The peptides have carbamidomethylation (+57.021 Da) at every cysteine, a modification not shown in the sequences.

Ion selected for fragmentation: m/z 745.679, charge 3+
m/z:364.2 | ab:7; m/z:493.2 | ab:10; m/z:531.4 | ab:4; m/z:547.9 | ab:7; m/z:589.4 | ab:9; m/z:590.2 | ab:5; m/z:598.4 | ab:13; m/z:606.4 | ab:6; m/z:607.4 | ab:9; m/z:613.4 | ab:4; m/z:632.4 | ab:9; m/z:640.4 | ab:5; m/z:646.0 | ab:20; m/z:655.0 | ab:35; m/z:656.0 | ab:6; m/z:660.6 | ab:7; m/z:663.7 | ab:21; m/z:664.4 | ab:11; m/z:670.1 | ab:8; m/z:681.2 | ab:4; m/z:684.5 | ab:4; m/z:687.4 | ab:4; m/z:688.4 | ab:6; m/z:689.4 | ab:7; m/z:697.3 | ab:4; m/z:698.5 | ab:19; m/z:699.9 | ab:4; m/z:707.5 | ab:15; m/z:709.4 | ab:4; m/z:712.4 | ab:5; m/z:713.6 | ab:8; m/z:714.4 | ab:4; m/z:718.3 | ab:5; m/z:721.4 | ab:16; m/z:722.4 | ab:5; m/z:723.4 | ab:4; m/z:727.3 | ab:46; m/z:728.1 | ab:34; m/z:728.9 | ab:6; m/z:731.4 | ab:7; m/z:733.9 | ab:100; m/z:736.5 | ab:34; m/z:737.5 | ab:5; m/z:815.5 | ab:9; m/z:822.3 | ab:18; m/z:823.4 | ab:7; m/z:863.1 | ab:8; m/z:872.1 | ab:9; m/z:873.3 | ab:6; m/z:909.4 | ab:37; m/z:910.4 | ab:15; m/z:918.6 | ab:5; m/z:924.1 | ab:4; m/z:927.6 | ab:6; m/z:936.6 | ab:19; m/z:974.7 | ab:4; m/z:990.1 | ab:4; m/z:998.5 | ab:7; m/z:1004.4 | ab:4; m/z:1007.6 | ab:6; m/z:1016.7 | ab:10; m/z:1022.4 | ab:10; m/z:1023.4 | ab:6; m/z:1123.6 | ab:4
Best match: QTHPTNSTSGTTLSTDLECGK, probability 0.99
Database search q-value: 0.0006
Peak labels: y8 = 909.4 | b13-H2O++ = 655.0 | b13++ = 663.7 | b18++ = 936.6 | b14-H2O++ = 698.5 | y7 = 822.3 | y6 = 721.4 | y8 isotope = 910.4 | b14++ = 707.5 | b12-H2O++ = 598.4 | y9 = 1022.4 | y4 = 493.2 | b19++ = 1016.7 | b12++ = 607.4 | b16++ = 815.5 | y12-H2O++ = 632.4 | b17++ = 872.1 | y7 isotope = 823.4 | y3 = 364.2 | y9 isotope = 1023.4 | y5 = 606.4 | y6 isotope = 722.4 | y9-H2O = 1004.4 | y10 = 1123.6

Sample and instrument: The sample: run type: standard; material: synthetic tryptic peptide pool. The fragmentation method was CID, and the measurements were made on Orbitrap Fusion ETD. Fragment m/z values are accurate only to about 0.5. Source: synthetic peptides.